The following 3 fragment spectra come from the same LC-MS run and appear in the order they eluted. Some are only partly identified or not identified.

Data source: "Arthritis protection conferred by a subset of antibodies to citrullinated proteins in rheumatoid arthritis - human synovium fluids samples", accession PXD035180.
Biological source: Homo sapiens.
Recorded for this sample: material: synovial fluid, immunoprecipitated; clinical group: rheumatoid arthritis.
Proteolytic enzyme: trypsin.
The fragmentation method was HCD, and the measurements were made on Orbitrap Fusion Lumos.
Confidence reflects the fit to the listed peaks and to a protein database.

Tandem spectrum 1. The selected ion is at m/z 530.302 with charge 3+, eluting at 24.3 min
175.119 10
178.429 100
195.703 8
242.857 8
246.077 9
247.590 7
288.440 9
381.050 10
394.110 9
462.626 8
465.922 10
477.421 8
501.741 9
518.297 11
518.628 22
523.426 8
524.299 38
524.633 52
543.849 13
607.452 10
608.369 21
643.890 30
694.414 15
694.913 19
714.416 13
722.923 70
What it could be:
1. GSGTAEVELKKGATLK (prob. 0.90)
PTMs: none; Explained intensity: 52%; Species: Homo sapiens
Ion assignments: 543.849 y10^2, 608.369 y11^2, 643.890 y12^2, 694.414 y13^2, 722.923 y14^2, 714.416 y14-NH3^2, 524.299 parent-H2O^3, 524.633 parent-H2O^3 M+1, 694.913 y13^2 M+1

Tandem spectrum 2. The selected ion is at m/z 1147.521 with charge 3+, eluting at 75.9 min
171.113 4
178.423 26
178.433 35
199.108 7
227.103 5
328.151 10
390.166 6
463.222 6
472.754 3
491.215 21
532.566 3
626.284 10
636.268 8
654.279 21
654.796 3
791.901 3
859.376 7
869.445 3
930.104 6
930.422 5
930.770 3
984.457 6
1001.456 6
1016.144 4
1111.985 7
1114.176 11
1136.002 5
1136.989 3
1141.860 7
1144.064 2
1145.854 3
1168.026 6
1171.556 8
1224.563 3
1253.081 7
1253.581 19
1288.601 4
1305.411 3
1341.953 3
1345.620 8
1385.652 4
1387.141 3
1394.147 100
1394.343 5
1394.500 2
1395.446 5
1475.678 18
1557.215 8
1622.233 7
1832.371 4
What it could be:
1. TPEYYPNAGLIMNYC(cam)RNPDAVAAPYC(cam)YTR (prob. 0.90)
PTMs: carbamidomethylation on C15 and carbamidomethylation on C26; Explained intensity: 65%; Species: Homo sapiens
Ion assignments: 859.376 y6, 930.422 y7, 1001.456 y8, 1171.556 y10, 1168.026 y19^2, 1224.563 y20^2, 1253.081 y21^2, 1288.601 y22^2, 1345.620 y23^2, 1394.147 y24^2, 1475.678 y25^2, 1557.215 y26^2, 199.108 b2, 328.151 b3, 491.215 b4, 654.279 b5, 636.268 b5-H2O, 171.113 a2, 463.222 a4, 626.284 a5, 1141.860 parent-NH3^3, 227.103 internal PE, 390.166 internal PEY, 1253.581 y21^2 M+1

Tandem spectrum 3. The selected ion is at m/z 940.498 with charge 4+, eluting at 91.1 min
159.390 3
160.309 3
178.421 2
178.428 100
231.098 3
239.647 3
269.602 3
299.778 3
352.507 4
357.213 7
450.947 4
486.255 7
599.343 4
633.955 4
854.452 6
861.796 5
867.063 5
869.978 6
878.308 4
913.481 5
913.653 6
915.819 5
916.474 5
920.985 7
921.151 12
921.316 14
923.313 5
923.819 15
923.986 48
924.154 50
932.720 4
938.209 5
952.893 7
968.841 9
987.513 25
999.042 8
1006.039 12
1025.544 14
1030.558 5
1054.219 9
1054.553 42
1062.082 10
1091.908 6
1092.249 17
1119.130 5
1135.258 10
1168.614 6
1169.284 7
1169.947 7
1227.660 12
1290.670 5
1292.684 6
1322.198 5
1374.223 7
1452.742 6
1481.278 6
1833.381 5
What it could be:
1. AALTELSLGSAYQAM(ox)ILGVDSKNIFNFKVSQEGLK (prob. 0.75)
Ion assignments: 869.978 y15^2, 1062.082 y19^2, 1227.660 y22^2, 915.819 y24^3, 987.513 y27^3, 1054.219 y29^3, 1091.908 y30^3, 1168.614 y32^3, 357.213 b4, 486.255 b5, 599.343 b6, 1092.249 y30^3 M+1